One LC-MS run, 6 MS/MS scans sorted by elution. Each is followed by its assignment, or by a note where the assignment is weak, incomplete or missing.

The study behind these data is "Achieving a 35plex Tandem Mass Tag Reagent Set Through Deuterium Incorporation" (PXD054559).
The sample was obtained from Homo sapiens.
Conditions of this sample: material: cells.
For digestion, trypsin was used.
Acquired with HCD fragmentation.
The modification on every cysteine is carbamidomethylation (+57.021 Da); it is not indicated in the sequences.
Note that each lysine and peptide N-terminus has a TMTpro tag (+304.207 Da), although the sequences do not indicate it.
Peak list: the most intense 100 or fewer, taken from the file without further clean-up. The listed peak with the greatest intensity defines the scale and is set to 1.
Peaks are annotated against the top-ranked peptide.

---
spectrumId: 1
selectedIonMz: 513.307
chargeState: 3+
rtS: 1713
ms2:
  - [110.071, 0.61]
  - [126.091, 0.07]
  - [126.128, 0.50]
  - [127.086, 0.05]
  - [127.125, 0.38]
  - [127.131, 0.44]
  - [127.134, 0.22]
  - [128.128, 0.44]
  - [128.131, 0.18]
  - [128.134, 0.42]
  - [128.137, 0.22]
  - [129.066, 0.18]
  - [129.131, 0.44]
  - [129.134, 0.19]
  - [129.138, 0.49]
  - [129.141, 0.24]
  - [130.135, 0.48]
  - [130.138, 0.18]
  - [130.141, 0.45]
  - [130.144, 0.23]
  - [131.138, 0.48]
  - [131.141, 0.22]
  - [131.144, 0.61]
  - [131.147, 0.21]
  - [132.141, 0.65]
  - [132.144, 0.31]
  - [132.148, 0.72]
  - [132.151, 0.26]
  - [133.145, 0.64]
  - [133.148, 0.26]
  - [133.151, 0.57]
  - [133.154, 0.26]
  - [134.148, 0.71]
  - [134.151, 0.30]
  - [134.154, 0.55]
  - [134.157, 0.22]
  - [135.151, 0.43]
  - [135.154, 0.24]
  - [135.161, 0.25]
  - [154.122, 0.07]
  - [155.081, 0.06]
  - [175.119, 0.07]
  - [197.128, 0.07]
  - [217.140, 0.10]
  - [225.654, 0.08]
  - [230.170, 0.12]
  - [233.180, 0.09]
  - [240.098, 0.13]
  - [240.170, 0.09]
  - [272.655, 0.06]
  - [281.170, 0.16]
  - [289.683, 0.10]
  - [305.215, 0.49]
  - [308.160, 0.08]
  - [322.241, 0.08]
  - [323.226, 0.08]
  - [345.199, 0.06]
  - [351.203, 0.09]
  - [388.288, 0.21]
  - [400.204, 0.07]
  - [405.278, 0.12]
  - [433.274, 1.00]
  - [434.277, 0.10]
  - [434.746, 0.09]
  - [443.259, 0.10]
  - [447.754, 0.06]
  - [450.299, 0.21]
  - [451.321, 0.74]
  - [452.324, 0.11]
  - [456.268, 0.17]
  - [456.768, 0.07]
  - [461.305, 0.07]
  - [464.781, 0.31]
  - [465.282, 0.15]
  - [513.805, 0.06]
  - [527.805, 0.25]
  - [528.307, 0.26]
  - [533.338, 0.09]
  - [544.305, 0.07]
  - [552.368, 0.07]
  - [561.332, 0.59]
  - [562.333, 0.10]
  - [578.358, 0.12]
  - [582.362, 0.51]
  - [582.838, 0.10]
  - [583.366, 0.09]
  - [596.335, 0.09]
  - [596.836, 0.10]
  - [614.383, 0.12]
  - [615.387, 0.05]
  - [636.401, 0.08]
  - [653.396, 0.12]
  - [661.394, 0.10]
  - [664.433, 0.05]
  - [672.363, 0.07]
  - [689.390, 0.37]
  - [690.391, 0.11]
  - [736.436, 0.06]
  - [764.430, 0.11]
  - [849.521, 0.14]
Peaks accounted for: 126.128 is tag reporter, 127.125 is tag reporter, 127.131 is tag reporter, 127.134 is tag reporter, 128.128 is tag reporter, 128.131 is tag reporter, 128.134 is tag reporter, 128.137 is tag reporter, 129.131 is tag reporter, 129.134 is tag reporter, 129.138 is tag reporter, 129.141 is tag reporter, 130.135 is tag reporter, 130.138 is tag reporter, 130.141 is tag reporter, 130.144 is tag reporter, 131.138 is tag reporter, 131.141 is tag reporter, 131.144 is tag reporter, 131.147 is tag reporter, 132.141 is tag reporter, 132.144 is tag reporter, 132.148 is tag reporter, 132.151 is tag reporter, 133.145 is tag reporter, 133.148 is tag reporter, 133.151 is tag reporter, 133.154 is tag reporter, 134.148 is tag reporter, 134.151 is tag reporter, 134.154 is tag reporter, 134.157 is tag reporter, 135.151 is tag reporter, 135.154 is tag reporter, 135.161 is tag reporter, 305.215 is whole tag, 405.278 is a1+, 433.274 is b1+, 434.277 is b1+ isotope, 451.321 is y1+, 452.324 is y1+ isotope, 533.338 is a2+, 544.305 is b2-NH3+, 561.332 is b2+, 562.333 is b2+ isotope, 582.362 is y2+, 583.366 is y2+ isotope, 653.396 is y3+, 661.394 is a3+, 672.363 is b3-NH3+, 689.390 is b3+, 690.391 is b3+ isotope, 736.436 is y4+, 849.521 is y5+
Peptide matches:
1. QQQLT(-18.01)AMK 90%
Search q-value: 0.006

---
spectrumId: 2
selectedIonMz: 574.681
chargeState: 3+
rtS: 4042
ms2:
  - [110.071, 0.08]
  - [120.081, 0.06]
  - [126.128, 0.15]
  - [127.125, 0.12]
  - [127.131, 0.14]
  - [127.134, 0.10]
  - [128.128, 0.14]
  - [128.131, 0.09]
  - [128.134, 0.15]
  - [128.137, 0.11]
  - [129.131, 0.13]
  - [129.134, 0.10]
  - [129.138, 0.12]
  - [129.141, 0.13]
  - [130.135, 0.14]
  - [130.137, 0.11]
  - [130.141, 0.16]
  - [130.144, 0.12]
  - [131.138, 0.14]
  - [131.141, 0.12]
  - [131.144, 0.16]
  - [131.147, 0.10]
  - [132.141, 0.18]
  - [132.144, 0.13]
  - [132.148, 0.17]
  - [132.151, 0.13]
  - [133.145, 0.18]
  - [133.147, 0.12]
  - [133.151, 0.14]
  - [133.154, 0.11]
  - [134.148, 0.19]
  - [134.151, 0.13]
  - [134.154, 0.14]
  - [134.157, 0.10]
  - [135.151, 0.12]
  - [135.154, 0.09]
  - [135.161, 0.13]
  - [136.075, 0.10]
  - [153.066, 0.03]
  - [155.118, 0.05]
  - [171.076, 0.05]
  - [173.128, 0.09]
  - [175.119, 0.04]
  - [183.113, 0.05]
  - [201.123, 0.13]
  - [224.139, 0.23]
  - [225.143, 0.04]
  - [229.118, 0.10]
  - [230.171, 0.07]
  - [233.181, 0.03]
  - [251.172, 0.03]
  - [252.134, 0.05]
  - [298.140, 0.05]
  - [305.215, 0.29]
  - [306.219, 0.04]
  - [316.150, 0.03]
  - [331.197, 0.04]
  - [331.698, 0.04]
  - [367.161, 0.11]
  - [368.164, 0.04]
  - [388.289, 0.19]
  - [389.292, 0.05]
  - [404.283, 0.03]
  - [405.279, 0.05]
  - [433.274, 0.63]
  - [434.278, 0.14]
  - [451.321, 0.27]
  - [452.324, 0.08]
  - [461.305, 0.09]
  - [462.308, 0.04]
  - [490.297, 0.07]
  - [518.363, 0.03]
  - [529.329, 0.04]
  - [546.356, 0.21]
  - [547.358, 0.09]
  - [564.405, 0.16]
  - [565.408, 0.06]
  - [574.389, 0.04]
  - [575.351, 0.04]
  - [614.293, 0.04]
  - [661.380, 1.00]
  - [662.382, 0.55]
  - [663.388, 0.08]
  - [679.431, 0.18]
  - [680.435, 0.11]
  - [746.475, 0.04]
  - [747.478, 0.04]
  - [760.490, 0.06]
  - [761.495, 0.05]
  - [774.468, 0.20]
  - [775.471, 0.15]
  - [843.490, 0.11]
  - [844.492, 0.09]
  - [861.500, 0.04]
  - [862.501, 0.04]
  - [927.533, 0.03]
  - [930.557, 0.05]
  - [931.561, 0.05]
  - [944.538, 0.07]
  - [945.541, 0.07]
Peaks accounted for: no ion series assigned
Peptide matches: no peptide assigned

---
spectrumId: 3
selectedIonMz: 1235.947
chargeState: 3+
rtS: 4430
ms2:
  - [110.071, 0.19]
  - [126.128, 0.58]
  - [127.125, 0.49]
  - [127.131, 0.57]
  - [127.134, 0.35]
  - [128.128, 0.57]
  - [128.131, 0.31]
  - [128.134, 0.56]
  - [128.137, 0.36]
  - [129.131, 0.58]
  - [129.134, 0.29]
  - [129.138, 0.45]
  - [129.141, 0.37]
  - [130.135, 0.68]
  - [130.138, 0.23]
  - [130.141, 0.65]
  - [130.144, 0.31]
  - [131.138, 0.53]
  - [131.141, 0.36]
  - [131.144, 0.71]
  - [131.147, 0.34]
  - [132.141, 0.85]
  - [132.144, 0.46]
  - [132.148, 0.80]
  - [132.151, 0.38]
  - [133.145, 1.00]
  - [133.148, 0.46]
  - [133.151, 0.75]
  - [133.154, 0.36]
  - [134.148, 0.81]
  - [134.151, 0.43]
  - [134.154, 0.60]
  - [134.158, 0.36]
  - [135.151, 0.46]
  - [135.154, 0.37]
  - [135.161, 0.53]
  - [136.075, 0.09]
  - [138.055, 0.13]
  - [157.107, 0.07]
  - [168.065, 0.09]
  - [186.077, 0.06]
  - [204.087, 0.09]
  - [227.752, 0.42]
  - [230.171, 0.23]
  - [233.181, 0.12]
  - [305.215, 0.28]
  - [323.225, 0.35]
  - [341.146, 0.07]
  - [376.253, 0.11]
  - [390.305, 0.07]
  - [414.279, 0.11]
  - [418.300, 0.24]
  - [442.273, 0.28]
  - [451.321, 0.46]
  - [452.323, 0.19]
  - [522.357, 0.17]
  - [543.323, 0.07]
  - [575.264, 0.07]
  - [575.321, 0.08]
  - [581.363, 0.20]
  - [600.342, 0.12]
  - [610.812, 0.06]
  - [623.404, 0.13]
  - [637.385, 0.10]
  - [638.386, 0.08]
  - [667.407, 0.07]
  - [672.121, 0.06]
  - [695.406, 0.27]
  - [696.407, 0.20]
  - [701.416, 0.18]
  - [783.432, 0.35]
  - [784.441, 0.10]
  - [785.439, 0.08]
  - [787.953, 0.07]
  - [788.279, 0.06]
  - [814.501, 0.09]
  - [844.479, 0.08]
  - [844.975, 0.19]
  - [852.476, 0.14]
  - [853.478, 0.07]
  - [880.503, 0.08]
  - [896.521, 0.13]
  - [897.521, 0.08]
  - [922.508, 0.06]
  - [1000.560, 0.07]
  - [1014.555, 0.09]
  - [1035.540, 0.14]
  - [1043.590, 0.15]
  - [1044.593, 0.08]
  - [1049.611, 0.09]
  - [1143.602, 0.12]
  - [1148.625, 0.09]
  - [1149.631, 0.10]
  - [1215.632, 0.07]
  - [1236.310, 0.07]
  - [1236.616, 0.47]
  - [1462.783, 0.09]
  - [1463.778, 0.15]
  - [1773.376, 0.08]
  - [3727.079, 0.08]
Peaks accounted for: 110.071 is imm. H, 126.128 is tag reporter, 127.125 is tag reporter, 127.131 is tag reporter, 127.134 is tag reporter, 128.128 is tag reporter, 128.131 is tag reporter, 128.134 is tag reporter, 128.137 is tag reporter, 129.131 is tag reporter, 129.134 is tag reporter, 129.138 is tag reporter, 129.141 is tag reporter, 130.135 is tag reporter, 130.138 is tag reporter, 130.141 is tag reporter, 130.144 is tag reporter, 131.138 is tag reporter, 131.141 is tag reporter, 131.144 is tag reporter, 131.147 is tag reporter, 132.141 is tag reporter, 132.144 is tag reporter, 132.148 is tag reporter, 132.151 is tag reporter, 133.145 is tag reporter, 133.148 is tag reporter, 133.151 is tag reporter, 133.154 is tag reporter, 134.148 is tag reporter, 134.151 is tag reporter, 134.154 is tag reporter, 134.158 is tag reporter, 135.151 is tag reporter, 135.154 is tag reporter, 135.161 is tag reporter, 136.075 is imm. Y, 305.215 is whole tag, 341.146 is NPE internal, 390.305 is a1+, 418.300 is b1+, 451.321 is y1+, 452.323 is y1+ isotope, 581.363 is b2+, 637.385 is y3+, 638.386 is y3+ isotope, 667.407 is a3+, 695.406 is b3+, 696.407 is b3+ isotope, 852.476 is y5+, 853.478 is y5+ isotope, 1035.540 is b6+, 1143.602 is y8+, 1148.625 is b7+, 1149.631 is b7+ isotope
Peptide matches:
1. LYNPENIYLSEHGGGAGNNWASGFSQGEK via the M+1 peak 80%
2. something unlisted 20%

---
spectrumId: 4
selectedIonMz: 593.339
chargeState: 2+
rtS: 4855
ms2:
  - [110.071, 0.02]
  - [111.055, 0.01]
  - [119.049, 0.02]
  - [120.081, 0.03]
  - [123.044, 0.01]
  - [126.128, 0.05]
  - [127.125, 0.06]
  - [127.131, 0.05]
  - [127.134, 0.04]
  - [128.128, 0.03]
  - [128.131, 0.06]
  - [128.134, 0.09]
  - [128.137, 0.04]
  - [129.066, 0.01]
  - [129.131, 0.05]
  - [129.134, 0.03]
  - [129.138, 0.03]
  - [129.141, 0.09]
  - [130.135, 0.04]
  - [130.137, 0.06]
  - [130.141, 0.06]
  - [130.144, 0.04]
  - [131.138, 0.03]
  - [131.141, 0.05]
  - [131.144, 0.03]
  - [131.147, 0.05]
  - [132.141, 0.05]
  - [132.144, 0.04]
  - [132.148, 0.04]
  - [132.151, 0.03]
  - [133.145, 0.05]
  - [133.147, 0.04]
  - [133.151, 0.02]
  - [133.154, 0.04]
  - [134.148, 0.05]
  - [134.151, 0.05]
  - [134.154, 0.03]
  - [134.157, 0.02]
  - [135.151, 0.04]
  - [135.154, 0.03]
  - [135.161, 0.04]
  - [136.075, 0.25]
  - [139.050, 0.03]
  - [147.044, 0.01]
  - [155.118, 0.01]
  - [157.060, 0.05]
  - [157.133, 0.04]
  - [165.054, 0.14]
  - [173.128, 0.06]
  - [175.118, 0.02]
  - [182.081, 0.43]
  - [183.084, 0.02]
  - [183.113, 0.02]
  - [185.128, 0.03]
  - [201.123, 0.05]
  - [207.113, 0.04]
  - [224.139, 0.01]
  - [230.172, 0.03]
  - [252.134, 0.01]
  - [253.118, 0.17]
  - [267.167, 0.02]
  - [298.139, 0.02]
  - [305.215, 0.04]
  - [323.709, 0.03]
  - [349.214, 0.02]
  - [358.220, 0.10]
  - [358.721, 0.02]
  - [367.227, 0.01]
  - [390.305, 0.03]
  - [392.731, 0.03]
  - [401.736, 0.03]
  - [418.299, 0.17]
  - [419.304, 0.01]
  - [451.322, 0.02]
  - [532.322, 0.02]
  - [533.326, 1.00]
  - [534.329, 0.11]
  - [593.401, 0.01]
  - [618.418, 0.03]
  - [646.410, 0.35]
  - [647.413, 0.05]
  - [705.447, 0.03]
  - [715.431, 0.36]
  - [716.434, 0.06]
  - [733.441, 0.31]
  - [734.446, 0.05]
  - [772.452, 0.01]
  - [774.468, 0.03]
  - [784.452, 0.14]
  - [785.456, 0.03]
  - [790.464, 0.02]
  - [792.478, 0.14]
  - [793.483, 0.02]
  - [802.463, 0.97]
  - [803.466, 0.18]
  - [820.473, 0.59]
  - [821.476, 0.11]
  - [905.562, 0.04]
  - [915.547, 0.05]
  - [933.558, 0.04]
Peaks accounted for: 126.128 is tag reporter, 127.125 is tag reporter, 127.131 is tag reporter, 127.134 is tag reporter, 128.128 is tag reporter, 128.131 is tag reporter, 128.134 is tag reporter, 128.137 is tag reporter, 129.131 is tag reporter, 129.134 is tag reporter, 129.138 is tag reporter, 129.141 is tag reporter, 130.135 is tag reporter, 130.137 is tag reporter, 130.141 is tag reporter, 130.144 is tag reporter, 131.138 is tag reporter, 131.141 is tag reporter, 131.144 is tag reporter, 131.147 is tag reporter, 132.141 is tag reporter, 132.144 is tag reporter, 132.148 is tag reporter, 132.151 is tag reporter, 133.145 is tag reporter, 133.147 is tag reporter, 133.151 is tag reporter, 133.154 is tag reporter, 134.148 is tag reporter, 134.151 is tag reporter, 134.154 is tag reporter, 134.157 is tag reporter, 135.151 is tag reporter, 135.154 is tag reporter, 135.161 is tag reporter, 136.075 is imm. Y, 157.133 is LA-CO internal, 173.128 is LS-CO internal, 182.081 is y1+, 183.084 is y1+ isotope, 183.113 is LS-H2O internal, 185.128 is LA internal, 201.123 is LS internal, 253.118 is y2+, 305.215 is whole tag, 390.305 is a1+, 418.299 is b1+, 419.304 is b1+ isotope, 533.326 is b2+, 534.329 is b2+ isotope, 618.418 is a3+, 646.410 is b3+, 647.413 is b3+ isotope, 705.447 is a4+, 715.431 is b4-H2O+, 716.434 is b4-H2O+ isotope, 733.441 is b4+, 734.446 is b4+ isotope, 792.478 is a5+, 793.483 is a5+ isotope, 802.463 is b5-H2O+, 803.466 is b5-H2O+ isotope, 820.473 is b5+, 821.476 is b5+ isotope, 905.562 is a6+, 915.547 is b6-H2O+, 933.558 is b6+
Peptide matches:
1. LDLSSLAY 99%
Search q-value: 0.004; Specificity: one end was not made by the enzyme

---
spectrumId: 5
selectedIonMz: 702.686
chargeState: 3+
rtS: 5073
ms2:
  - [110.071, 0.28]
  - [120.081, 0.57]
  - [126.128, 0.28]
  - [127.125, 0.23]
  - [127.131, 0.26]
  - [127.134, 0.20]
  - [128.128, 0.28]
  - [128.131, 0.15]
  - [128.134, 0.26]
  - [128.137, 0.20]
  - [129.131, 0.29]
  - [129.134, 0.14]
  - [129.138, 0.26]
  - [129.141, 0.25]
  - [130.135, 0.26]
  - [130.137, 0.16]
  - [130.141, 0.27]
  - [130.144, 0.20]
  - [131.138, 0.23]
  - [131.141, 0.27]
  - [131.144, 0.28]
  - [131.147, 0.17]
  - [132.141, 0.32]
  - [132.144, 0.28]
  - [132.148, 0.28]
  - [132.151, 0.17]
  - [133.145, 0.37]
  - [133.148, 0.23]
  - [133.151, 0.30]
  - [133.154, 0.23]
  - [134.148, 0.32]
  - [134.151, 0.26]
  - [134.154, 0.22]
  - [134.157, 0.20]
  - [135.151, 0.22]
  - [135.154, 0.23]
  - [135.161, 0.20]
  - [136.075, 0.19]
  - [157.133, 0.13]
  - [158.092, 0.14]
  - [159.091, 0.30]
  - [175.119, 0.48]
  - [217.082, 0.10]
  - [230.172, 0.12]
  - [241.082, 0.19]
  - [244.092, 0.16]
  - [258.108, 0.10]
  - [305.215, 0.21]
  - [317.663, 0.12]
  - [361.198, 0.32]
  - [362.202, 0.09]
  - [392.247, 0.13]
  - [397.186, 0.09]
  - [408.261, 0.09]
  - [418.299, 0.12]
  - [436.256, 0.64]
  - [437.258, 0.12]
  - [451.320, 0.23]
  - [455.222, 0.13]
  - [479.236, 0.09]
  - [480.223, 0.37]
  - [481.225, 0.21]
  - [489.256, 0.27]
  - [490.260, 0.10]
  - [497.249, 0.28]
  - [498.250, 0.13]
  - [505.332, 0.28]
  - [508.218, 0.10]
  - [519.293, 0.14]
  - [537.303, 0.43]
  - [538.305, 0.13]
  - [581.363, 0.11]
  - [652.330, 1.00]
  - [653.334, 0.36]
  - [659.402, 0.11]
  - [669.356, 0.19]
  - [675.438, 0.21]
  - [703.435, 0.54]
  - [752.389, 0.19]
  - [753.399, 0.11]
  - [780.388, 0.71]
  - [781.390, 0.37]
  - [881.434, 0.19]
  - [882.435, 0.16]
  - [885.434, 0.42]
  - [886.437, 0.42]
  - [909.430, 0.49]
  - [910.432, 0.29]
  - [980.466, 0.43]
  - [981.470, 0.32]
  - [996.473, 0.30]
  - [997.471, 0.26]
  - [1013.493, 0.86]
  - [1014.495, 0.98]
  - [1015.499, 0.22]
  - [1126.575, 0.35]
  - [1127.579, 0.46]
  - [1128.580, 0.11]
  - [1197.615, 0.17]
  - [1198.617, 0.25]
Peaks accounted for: 126.128 is tag reporter, 127.125 is tag reporter, 127.131 is tag reporter, 127.134 is tag reporter, 128.128 is tag reporter, 128.131 is tag reporter, 128.134 is tag reporter, 128.137 is tag reporter, 129.131 is tag reporter, 129.134 is tag reporter, 129.138 is tag reporter, 129.141 is tag reporter, 130.135 is tag reporter, 130.137 is tag reporter, 130.141 is tag reporter, 130.144 is tag reporter, 131.138 is tag reporter, 131.141 is tag reporter, 131.144 is tag reporter, 131.147 is tag reporter, 132.141 is tag reporter, 132.144 is tag reporter, 132.148 is tag reporter, 132.151 is tag reporter, 133.145 is tag reporter, 133.148 is tag reporter, 133.151 is tag reporter, 133.154 is tag reporter, 134.148 is tag reporter, 134.151 is tag reporter, 134.154 is tag reporter, 134.157 is tag reporter, 135.151 is tag reporter, 135.154 is tag reporter, 135.161 is tag reporter, 158.092 is y1-NH3+, 159.091 is imm. W, 175.119 is y1+, 217.082 is TD internal, 244.092 is DQ internal, 258.108 is QE internal, 305.215 is whole tag, 361.198 is y2+, 362.202 is y2+ isotope, 397.186 is D(-18.01)LW internal, 408.261 is a1+, 436.256 is b1+, 437.258 is b1+ isotope, 489.256 is y3+, 490.260 is y3+ isotope, 519.293 is b2-H2O+, 537.303 is b2+, 538.305 is b2+ isotope, 652.330 is b3+, 653.334 is b3+ isotope, 752.389 is a4+, 753.399 is a4+ isotope, 780.388 is b4+, 781.390 is b4+ isotope, 881.434 is a5+, 882.435 is a5+ isotope, 885.434 is y6+, 886.437 is y6+ isotope, 909.430 is b5+, 910.432 is b5+ isotope, 980.466 is b6+, 981.470 is b6+ isotope, 996.473 is y7-NH3+, 997.471 is y7-NH3+ isotope, 1013.493 is y7+, 1014.495 is y7+ isotope, 1015.499 is y7+ 2nd isotope, 1126.575 is y8+, 1127.579 is y8+ isotope, 1128.580 is y8+ 2nd isotope, 1197.615 is y9+, 1198.617 is y9+ isotope
Peptide matches:
1. MTDQEAIQD(-18.01)LWQWR 85%
2. something unlisted 15%
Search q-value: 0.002

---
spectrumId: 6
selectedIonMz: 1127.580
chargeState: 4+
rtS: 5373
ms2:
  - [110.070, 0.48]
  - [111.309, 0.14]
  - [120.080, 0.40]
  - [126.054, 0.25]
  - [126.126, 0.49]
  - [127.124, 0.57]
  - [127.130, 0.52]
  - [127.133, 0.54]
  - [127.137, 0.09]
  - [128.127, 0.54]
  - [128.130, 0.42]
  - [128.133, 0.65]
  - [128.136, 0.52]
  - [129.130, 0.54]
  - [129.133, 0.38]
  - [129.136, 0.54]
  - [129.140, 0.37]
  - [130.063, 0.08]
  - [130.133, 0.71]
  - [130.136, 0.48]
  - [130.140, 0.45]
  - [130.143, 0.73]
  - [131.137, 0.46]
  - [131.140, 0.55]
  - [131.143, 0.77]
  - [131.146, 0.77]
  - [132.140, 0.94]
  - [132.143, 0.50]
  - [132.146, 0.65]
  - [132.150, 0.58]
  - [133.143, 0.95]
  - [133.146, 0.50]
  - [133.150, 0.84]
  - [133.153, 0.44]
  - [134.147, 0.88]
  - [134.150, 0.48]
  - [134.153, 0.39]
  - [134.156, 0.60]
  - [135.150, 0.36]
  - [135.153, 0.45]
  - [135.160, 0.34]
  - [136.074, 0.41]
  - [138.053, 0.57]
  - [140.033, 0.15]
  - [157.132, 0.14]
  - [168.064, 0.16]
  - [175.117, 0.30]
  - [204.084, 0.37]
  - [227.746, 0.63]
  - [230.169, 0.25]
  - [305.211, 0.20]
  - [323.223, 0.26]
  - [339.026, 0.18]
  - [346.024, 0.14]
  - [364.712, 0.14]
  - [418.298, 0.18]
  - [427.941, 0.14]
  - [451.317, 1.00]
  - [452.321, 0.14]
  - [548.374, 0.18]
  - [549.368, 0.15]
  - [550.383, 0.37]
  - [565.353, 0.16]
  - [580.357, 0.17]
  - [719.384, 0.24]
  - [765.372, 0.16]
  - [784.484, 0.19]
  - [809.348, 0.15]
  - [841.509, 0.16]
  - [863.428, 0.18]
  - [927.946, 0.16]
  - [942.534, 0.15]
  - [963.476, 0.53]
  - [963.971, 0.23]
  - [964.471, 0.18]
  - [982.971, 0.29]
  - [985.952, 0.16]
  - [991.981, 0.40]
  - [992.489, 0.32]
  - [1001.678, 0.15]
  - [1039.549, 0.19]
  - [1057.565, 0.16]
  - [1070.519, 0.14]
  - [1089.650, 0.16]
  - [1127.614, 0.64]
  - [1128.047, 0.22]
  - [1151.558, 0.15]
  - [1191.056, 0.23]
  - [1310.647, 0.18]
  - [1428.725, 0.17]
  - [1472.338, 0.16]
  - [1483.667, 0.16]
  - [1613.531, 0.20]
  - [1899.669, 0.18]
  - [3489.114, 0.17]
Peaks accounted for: 120.080 is imm. F, 126.126 is tag reporter, 127.124 is tag reporter, 127.130 is tag reporter, 127.133 is tag reporter, 127.137 is tag reporter, 128.127 is tag reporter, 128.130 is tag reporter, 128.133 is tag reporter, 128.136 is tag reporter, 129.130 is tag reporter, 129.133 is tag reporter, 129.136 is tag reporter, 129.140 is tag reporter, 130.133 is tag reporter, 130.136 is tag reporter, 130.140 is tag reporter, 130.143 is tag reporter, 131.137 is tag reporter, 131.140 is tag reporter, 131.143 is tag reporter, 131.146 is tag reporter, 132.140 is tag reporter, 132.143 is tag reporter, 132.146 is tag reporter, 132.150 is tag reporter, 133.143 is tag reporter, 133.146 is tag reporter, 133.150 is tag reporter, 133.153 is tag reporter, 134.147 is tag reporter, 134.150 is tag reporter, 134.153 is tag reporter, 134.156 is tag reporter, 135.150 is tag reporter, 135.153 is tag reporter, 135.160 is tag reporter, 305.211 is whole tag, 451.317 is y1+, 452.321 is y1+ isotope, 550.383 is y2+, 784.484 is y4+, 841.509 is y5+, 863.428 is b14++, 927.946 is b15++, 942.534 is y6+, 963.476 is b16++, 963.971 is b16++ isotope, 964.471 is b16++ 2nd isotope, 982.971 is b17-H2O++, 991.981 is b17++, 992.489 is b17++ isotope, 1039.549 is y7-H2O+, 1057.565 is y7+, 1191.056 is b21++
Peptide matches:
1. EAAAAEPPRENGLDEAGPGDETTGQEVIVIQDTGFSVK via the M+1 peak 85%
2. something unlisted 15%
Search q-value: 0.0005